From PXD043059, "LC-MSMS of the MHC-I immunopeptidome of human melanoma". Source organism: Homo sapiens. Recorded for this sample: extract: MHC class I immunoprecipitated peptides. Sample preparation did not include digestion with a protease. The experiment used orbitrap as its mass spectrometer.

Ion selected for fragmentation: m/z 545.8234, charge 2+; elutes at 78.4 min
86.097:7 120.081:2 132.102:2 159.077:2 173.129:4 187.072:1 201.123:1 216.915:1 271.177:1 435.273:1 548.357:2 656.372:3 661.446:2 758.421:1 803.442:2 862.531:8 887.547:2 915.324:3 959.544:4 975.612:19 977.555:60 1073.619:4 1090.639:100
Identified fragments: 86.097 immonium L/I, 120.081 immonium F, 132.102 y1, 159.077 a2, 187.072 b2, 271.177 y2-NH3, 435.273 y3, 548.357 y4, 656.372 b6, 661.446 y5, 803.442 b7, 887.547 y7-NH3, 959.544 b8, 975.612 y8, 1090.639 precursor
Match: DASRLIFRL - secure, 99%
Modified residues: none; Mass error: +2.5 ppm; Observed mass: 1089.632 Da